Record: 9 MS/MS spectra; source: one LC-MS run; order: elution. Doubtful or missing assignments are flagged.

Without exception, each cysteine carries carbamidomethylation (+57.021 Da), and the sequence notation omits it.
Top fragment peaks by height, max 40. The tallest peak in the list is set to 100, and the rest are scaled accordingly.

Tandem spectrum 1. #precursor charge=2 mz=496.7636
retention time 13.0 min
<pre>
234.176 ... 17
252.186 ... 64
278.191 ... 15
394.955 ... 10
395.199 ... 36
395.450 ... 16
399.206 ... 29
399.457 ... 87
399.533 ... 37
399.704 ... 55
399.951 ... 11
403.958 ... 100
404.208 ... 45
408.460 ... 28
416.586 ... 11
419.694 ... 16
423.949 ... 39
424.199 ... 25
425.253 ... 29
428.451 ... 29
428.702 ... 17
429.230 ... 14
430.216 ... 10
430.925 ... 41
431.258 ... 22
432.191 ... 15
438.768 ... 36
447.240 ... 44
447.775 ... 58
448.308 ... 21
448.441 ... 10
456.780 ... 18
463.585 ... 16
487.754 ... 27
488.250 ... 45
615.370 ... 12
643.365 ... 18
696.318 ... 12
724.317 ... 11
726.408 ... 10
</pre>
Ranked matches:
- QR[Label:13C(6)]SS[Phospho]PVTK[Label:2H(4)] (toss-up, 45%)
- QR[Label:13C(6)]S[Phospho]SPVTK[Label:2H(4)] (long shot, 5%)
Marked peaks (top candidate): 252.19: y2 | 447.78: precursor-H3PO4^2 | 488.25: precursor-NH3^2 | 447.24: b4-H3PO4 | 487.75: precursor-H2O^2 | 448.31: y4 | 643.37: b6-H3PO4 | 234.18: y2-H2O | 724.32: b6-NH3

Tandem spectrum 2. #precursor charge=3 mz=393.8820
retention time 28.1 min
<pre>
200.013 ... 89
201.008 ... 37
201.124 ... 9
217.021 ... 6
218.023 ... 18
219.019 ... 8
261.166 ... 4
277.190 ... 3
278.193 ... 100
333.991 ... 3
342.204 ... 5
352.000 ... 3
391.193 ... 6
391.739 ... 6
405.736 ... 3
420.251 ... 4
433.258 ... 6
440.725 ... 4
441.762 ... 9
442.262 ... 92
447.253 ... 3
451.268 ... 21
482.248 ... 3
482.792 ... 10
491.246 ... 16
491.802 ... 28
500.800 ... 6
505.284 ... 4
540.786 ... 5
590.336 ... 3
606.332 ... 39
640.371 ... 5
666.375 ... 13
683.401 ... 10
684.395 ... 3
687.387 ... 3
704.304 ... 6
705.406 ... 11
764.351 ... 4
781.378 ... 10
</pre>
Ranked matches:
- VVTVSSR[Label:13C(6)]S[Phospho]PR[Label:13C(6)] (very likely, 90%)
Mods: a heavy SILAC label on R7, phosphorylation on S8 and a heavy SILAC label on R10 | Chemical formula: C33[13C]12H83N16O18P
Marked peaks: 278.19: y2 | 442.26: y8-H3PO4^2 | 491.80: y9-H3PO4^2 | 451.27: b9-H3PO4^2 | 491.25: y8^2 | 683.40: y6-H3PO4 | 781.38: y6 | 201.12: int(VT) | 391.74: y7-H3PO4^2 | 391.19: y6^2 | 540.79: y9^2 | 342.20: y6-H3PO4^2 | 440.73: y7^2 | 764.35: y6-NH3 | 261.17: y2-NH3 | 482.25: y8-H2O^2

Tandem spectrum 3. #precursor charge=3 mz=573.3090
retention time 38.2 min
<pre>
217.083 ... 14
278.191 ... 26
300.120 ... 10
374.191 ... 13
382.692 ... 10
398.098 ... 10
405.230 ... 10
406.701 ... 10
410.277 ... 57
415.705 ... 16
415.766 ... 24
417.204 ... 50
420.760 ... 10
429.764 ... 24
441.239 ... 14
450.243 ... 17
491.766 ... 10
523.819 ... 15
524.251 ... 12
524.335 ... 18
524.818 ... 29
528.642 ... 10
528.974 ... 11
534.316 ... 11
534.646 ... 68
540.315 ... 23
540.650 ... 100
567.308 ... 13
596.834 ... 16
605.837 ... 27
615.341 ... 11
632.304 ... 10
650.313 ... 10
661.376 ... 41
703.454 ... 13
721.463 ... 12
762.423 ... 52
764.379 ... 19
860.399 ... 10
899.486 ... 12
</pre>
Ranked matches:
- R[Label:13C(6)]K[Label:2H(4)]DPLTHTSNS[Phospho]LPR[Label:13C(6)] (toss-up, 55%)
- R[Label:13C(6)]K[Label:2H(4)]DPLTHTS[Phospho]NSLPR[Label:13C(6)] (long shot, 30%)
Marked peaks (top candidate): 540.65: precursor-H3PO4^3 | 410.28: b3 | 762.42: y7-H3PO4 | 661.38: y6-H3PO4 | 605.84: y11-H3PO4^2 | 278.19: y2 | 429.76: b7^2 | 450.24: y8-H3PO4^2 | 703.45: b6-H2O | 567.31: precursor-H2O^3 | 721.46: b6 | 899.49: y8-H3PO4 | 615.34: b11-H3PO4^2 | 860.40: y7 | 420.76: b7-H2O^2

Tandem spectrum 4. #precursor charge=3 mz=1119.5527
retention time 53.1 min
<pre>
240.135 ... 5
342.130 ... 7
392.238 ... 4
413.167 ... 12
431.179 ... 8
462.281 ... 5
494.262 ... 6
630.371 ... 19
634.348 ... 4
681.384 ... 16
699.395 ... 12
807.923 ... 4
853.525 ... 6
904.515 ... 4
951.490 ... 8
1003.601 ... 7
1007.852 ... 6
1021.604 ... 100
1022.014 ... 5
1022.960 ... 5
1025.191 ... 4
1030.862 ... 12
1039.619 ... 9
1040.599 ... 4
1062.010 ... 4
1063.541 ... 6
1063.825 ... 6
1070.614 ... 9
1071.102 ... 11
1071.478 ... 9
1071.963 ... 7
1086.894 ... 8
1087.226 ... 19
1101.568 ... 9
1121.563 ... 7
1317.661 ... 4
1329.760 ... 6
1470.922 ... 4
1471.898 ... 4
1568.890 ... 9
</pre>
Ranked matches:
- APS[Phospho]PTSSAGEEGTK[Label:2H(4)]K[Label:2H(4)]PEPLSPASYHQPEGVAR[Label:13C(6)] (long shot, 20%)
- APSPTSSAGEEGTK[Label:2H(4)]K[Label:2H(4)]PEPLS[Phospho]PASYHQPEGVAR[Label:13C(6)] (long shot, 10%)
- APSPTSS[Phospho]AGEEGTK[Label:2H(4)]K[Label:2H(4)]PEPLSPASYHQPEGVAR[Label:13C(6)] (long shot, 5%)
- APSPTS[Phospho]SAGEEGTK[Label:2H(4)]K[Label:2H(4)]PEPLSPASYHQPEGVAR[Label:13C(6)] (long shot, 5%)
Marked peaks (top candidate): 1087.23: precursor-H3PO4^3 M+1 | 1086.89: precursor-H3PO4^3 | 1007.85: y29^3 | 1317.66: y12 | 807.92: y15^2

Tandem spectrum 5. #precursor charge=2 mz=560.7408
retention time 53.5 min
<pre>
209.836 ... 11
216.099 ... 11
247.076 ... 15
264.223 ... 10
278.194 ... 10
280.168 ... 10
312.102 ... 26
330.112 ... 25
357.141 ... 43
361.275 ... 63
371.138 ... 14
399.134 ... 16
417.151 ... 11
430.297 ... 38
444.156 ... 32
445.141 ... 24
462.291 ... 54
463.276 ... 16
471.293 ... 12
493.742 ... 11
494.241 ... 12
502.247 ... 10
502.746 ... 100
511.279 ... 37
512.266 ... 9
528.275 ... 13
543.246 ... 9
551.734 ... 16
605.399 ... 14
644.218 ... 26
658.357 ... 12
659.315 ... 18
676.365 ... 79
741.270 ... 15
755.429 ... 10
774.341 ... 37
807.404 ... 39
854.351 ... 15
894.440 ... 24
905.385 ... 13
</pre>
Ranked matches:
- QSMDMS[Phospho]PIK[Label:2H(4)] (near certain, 99%)
Mods: phosphorylation on S6 and a SILAC label on K9 | Chemical formula: C42H70[2H]4N11O18PS2
Marked peaks: 676.37: y6-H3PO4 | 361.28: y3 | 807.40: y7-H3PO4 | 430.30: y4-H3PO4 | 774.34: y6 | 444.16: b4-H2O | 330.11: b3-NH3 | 445.14: b4-NH3 | 894.44: y8-H3PO4 | 659.32: y5 | 551.73: precursor-H2O^2 | 247.08: int(MD) | 905.39: y7 | 528.28: y4 | 216.10: b2 | 264.22: y2

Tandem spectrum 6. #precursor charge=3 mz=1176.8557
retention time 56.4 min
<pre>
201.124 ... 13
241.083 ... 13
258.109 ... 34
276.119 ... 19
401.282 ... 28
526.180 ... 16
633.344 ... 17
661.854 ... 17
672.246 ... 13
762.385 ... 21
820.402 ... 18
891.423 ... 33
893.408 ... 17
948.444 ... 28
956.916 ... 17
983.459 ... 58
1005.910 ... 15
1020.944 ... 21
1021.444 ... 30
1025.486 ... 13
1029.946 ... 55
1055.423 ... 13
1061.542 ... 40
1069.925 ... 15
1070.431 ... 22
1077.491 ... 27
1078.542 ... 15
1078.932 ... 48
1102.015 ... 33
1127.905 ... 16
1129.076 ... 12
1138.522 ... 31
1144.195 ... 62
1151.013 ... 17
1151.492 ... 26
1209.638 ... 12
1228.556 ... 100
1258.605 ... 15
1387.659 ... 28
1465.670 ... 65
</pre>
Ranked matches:
- SISADSFDQR[Label:13C(6)]DPGT[Phospho]PNDDSDIK[Label:2H(4)]ECNSADHIK[Label:2H(4)] (very likely, 90%)
Mods: a heavy SILAC label on R10, phosphorylation on T14, a SILAC label on K22 and a SILAC label on K31 | Chemical formula: C133[13C]6H209[2H]8N42O61PS
Marked peaks: 1228.56: b11 | 1465.67: b14-H3PO4 | 1144.20: precursor-H3PO4^3 | 983.46: y17^2 | 1102.02: y20-H3PO4^2 | 401.28: y3 | 1077.49: y9 | 820.40: y14^2 | 661.85: y11^2 | 1151.01: y20^2 | 201.12: b2

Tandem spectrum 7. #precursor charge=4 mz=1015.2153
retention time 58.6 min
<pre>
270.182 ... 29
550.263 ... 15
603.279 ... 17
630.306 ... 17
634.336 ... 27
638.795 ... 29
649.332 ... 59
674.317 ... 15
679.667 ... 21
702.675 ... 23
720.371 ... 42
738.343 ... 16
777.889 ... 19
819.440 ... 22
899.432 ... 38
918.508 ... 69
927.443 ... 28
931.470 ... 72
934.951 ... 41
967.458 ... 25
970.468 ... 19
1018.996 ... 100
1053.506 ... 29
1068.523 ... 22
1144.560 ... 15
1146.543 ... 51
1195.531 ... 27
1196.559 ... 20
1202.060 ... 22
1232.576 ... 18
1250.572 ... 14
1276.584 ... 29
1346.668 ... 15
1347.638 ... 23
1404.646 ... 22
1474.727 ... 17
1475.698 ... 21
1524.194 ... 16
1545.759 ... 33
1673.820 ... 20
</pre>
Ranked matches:
- VLDIPSKYDWSGAEESDDENAVCAAQNCQRPCKDK isolated at M+2 (toss-up, 55%)
Marked peaks: 931.47: y7 | 1404.65: y11 | 603.28: y9^2 | 738.34: y12^2 | 550.26: y4

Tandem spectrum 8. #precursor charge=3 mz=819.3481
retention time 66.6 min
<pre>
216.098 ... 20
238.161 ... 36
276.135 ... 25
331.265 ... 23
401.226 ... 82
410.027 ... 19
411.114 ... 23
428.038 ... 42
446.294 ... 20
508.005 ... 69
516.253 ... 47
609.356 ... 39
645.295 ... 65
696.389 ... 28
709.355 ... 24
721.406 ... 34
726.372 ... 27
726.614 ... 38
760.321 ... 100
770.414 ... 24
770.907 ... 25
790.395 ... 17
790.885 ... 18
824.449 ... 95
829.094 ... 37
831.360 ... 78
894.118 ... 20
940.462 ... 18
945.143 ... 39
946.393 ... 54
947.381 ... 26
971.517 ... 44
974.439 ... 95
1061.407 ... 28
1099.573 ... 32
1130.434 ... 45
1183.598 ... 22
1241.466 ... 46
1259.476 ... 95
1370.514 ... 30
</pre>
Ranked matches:
- K[Label:2H(4)]VVDYSQFQES[Phospho]DDADEDYGR[Label:13C(6)] (near certain, 99%)
Mods: a SILAC label on K1, phosphorylation on S11 and a heavy SILAC label on R20 | Chemical formula: C94[13C]6H141[2H]4N26O44P
Marked peaks: 760.32: y6 | 1259.48: y11-H3PO4 | 824.45: b7 | 401.23: y3 | 831.36: y7 | 645.30: y5 | 946.39: y8 | 516.25: y4 | 1130.43: y10-H3PO4 | 971.52: b8 | 609.36: b5 | 238.16: y2 | 1099.57: b9 | 696.39: b6 | 1061.41: y9 | 276.14: int(QF) | 331.27: b3 | 216.10: int(SQ) | 446.29: b4

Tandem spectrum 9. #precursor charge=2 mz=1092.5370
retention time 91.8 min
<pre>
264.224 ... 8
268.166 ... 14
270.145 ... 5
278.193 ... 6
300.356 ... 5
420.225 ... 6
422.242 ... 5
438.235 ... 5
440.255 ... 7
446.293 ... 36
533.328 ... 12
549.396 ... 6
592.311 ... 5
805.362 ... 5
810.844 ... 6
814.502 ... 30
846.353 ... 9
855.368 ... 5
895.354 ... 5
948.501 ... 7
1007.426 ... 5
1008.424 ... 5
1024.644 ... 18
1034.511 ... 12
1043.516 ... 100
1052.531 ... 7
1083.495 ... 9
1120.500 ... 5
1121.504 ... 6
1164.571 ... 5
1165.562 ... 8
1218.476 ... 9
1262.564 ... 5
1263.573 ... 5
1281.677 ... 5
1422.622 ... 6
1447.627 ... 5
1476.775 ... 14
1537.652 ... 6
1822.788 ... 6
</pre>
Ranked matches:
- TAPVAST[Phospho]PSST[Phospho]PIPALSPPTK[Label:2H(4)] (long shot, 35%)
- TAPVAST[Phospho]PSS[Phospho]TPIPALSPPTK[Label:2H(4)] (long shot, 15%)
- TAPVAS[Phospho]TPSST[Phospho]PIPALSPPTK[Label:2H(4)] (long shot, 15%)
- TAPVAST[Phospho]PS[Phospho]STPIPALSPPTK[Label:2H(4)] (long shot, 10%)
Marked peaks (top candidate): 446.29: y4 | 814.50: y8 | 1024.64: y10 | 268.17: int(APV) | 1476.78: y14 | 533.33: y5 | 440.26: b5 | 422.24: b5-H2O | 270.15: b3 | 805.36: b8

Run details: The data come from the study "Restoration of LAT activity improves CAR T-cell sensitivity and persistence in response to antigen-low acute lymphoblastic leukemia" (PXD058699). Sampled organism(s): Homo sapiens. The sample: strain: Jurkat (CD22BBz CAR clone) co-incubated with NALM6; material: cells; time: 15 min co-incubation; extract: phosphopeptides (TiO2 and Fe-NTA enrichment); fraction: high pH fraction 11. Digestion enzyme: trypsin. The mass spectrometer used was Q Exactive HF-X, with HCD as the fragmentation method.